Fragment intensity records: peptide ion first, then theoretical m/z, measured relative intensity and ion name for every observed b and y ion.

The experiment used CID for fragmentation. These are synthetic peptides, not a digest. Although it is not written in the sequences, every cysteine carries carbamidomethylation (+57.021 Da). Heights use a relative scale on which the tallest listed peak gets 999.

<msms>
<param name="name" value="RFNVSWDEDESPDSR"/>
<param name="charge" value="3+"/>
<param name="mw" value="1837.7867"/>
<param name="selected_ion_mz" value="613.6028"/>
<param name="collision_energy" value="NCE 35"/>
<mz>175.12 237.62 259.15 262.15 281.14 304.18 345.66 377.18 395.70 418.22 453.22 467.69 474.23 517.29 525.20 561.26 575.25 604.32 639.77 661.76 683.29 690.31 731.82 768.32 789.33 790.40 805.33 905.43 934.37 1034.47 1049.40 1149.50 1235.48 1278.54 1365.57</mz>
<I>6 129 4 177 100 11 26 34 38 54 98 68 942 461 121 999 475 328 866 146 491 265 44 5 25 366 305 214 89 126 35 64 15 31 40</I>
<annotation>"y1" "y4(2+)" "b4(2+)" "y2" "y5(2+)" "b2" "y6(2+)" "y3" "b6(2+)" "b3" "b7(2+)" "y8(2+)" "y4" "b4" "y9(2+)" "y5" "b9(2+)" "b5" "b10(2+)" "y11(2+)" "b11(2+)" "y6" "b12(2+)" "y13(2+)" "b13(2+)" "b6" "y7" "b7" "y8" "b8" "y9" "b9" "y10" "b10" "b11"</annotation>
</msms>

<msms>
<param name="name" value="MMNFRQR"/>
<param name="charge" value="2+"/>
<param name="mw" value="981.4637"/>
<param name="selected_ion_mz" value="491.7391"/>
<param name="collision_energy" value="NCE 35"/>
<mz>175.12 263.09 303.18 303.68 340.65 360.70 377.13 404.68 426.22 459.28 524.20 606.35 680.30 720.39 808.36 851.43</mz>
<I>590 541 718 305 34 632 375 35 508 423 90 178 840 351 999 50</I>
<annotation>"y1" "b2" "y2" "y4(2+)" "b5(2+)" "y5(2+)" "b3" "b6(2+)" "y6(2+)" "y3" "b4" "y4" "b5" "y5" "b6" "y6"</annotation>
</msms>

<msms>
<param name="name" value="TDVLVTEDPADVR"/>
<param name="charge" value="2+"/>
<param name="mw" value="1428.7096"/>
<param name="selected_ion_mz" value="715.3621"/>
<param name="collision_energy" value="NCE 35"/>
<mz>217.08 274.19 316.15 389.21 401.19 429.23 460.25 501.25 528.30 557.30 607.32 629.35 672.33 758.39 801.37 873.42 902.42 970.47 1001.49 1041.51 1114.57 1156.54 1255.61 1328.67</mz>
<I>3 51 94 38 45 157 11 16 384 397 78 129 259 114 253 630 999 26 294 11 100 96 52 5</I>
<annotation>"b2" "y2" "b3" "y3" "y7(2+)" "b4" "y4" "y9(2+)" "b5" "y5" "y11(2+)" "b6" "y6" "b7" "y7" "b8" "y8" "b9" "y9" "b10" "y10" "b11" "b12" "y12"</annotation>
</msms>

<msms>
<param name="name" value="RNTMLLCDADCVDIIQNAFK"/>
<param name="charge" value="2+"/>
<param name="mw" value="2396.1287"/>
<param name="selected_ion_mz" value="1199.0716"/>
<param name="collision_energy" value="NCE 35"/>
<mz>365.22 372.20 479.26 503.24 595.77 607.32 616.32 697.34 720.40 725.32 729.41 833.49 834.87 889.44 891.41 895.92 947.96 948.51 1004.47 1013.48 1016.97 1047.58 1052.48 1064.00 1075.50 1126.02 1190.53 1207.61 1322.64 1350.56 1393.68 1449.63 1508.70 1564.66 1668.74 1677.74 1781.82 1790.82 1894.90 1918.88</mz>
<I>87 12 146 71 15 155 201 36 209 68 210 463 311 147 45 44 38 283 999 135 37 74 461 135 124 49 932 193 101 44 635 173 52 717 49 215 32 258 16 115</I>
<annotation>"y3" "b3" "y4" "b4" "b10(2+)" "y5" "b5" "y12(2+)" "y6" "b12(2+)" "b6" "y7" "y14(2+)" "b7" "y15(2+)" "b15(2+)" "y16(2+)" "y8" "b8" "y17(2+)" "b17(2+)" "y9" "b18(2+)" "y18(2+)" "b9" "b19(2+)" "b10" "y10" "y11" "b11" "y12" "b12" "y13" "b13" "y14" "b14" "y15" "b15" "y16" "b16"</annotation>
</msms>

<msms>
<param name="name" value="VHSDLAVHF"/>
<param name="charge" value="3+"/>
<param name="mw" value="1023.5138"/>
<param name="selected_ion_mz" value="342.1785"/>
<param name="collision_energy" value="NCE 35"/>
<mz>162.59 166.09 201.61 220.10 237.13 237.13 276.64 293.67 303.15 312.16 324.17 361.70 402.21 439.19 473.25 552.28 623.31</mz>
<I>4 42 21 9 341 341 158 16 254 778 550 10 999 216 613 406 30</I>
<annotation>"b3(2+)" "y1" "y3(2+)" "b4(2+)" "y4(2+)" "b2" "b5(2+)" "y5(2+)" "y2" "b6(2+)" "b3" "b7(2+)" "y3" "b4" "y4" "b5" "b6"</annotation>
</msms>

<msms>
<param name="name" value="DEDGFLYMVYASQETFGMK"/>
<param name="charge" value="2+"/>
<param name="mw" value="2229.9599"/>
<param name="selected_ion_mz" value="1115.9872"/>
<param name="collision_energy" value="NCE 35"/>
<mz>335.17 360.10 417.13 482.24 564.19 581.27 583.29 677.28 696.32 712.33 777.85 834.39 840.34 840.39 927.42 936.44 971.38 993.95 998.46 1058.47 1070.45 1161.52 1233.51 1260.59 1304.55 1391.58 1391.63 1519.64 1554.70 1648.68 1667.78 1749.73 1814.85 1871.87 1896.80 1953.82 1986.90</mz>
<I>25 11 18 75 39 30 82 90 15 113 20 26 319 319 577 41 222 76 531 54 538 999 260 355 315 570 570 54 376 73 154 75 13 11 88 20 8</I>
<annotation>"y3" "b3" "b4" "y4" "b5" "y10(2+)" "y5" "b6" "y12(2+)" "y6" "y13(2+)" "y14(2+)" "b7" "y7" "y8" "y16(2+)" "b8" "y17(2+)" "y9" "y18(2+)" "b9" "y10" "b10" "y11" "b11" "b12" "y12" "b13" "y13" "b14" "y14" "b15" "y15" "y16" "b16" "b17" "y17"</annotation>
</msms>